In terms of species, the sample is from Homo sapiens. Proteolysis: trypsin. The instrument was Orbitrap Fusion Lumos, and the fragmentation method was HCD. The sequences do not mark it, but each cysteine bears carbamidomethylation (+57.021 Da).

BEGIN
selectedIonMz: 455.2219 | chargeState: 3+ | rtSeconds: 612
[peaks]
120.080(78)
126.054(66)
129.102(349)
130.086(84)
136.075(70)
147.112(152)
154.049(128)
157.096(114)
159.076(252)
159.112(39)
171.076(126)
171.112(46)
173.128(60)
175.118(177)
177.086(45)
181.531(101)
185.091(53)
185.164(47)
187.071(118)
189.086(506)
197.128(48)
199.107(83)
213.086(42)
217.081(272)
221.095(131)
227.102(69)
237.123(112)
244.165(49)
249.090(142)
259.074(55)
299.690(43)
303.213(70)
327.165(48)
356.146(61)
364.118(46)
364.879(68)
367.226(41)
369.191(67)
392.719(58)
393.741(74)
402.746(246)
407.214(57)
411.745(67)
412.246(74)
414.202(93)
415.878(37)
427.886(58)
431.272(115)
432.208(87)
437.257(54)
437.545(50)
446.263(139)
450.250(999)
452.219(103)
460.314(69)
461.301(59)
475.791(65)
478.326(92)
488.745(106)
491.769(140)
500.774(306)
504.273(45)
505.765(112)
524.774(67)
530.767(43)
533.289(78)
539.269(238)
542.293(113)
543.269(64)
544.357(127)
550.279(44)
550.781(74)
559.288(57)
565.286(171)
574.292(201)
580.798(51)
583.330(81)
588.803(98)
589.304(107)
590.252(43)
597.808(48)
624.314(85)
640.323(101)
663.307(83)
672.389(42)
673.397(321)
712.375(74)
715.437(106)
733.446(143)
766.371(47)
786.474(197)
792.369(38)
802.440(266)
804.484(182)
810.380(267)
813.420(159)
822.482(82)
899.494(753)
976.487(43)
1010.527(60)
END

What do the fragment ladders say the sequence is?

Precursor at m/z 455.2219 and 3+, hence neutral mass 1362.644 Da.

y series (read from the C-terminus; start 19.018, water plus a proton):
y1 175.118: +156.100 = R
y2 303.213: +128.095 = K
y3 431.272: +128.059 = Q
y4 544.357: +113.085 = L/I
y5 673.397: +129.040 = E
y6 802.440: +129.043 = E
y7 899.494: +97.054 = P
From: last y ion; to: whole peptide (MH+); difference: 464.16 = unidentified residues

b series, N-terminal end first, starting from the mass of a proton (1.007):
b2 217.081: +216.074 = possibly D + T, or E + S (order not shown)
b3 364.118: +147.037 = M(+15.99)

Given the precursor mass, the b ion at 364.118 and the y ion at 899.494 break bonds that are 101.05 apart: T

Sequence with mass gaps: <gap 216.074>M(ox)TPEELQKR. Each L may be isoleucine.

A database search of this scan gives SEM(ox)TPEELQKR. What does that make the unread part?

Gap 216.074 -> SE (216.075)
Whole peptide: calculated 1362.645 Da, measured 1362.644.

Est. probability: 0.99
Peak identities: 175.118: y1; 189.086: a2; 217.081: b2; 303.213: y2; 356.146: int PEE; 364.118: b3; 392.719: y6-H2O++; 431.272: y3; 450.250: y7++; 491.769: y8-H2O++; 500.774: y8++; 542.293: y9-CH4SO++; 544.357: y4; 565.286: y9-H2O++; 574.292: y9++; 673.397: y5; 802.440: y6; 899.494: y7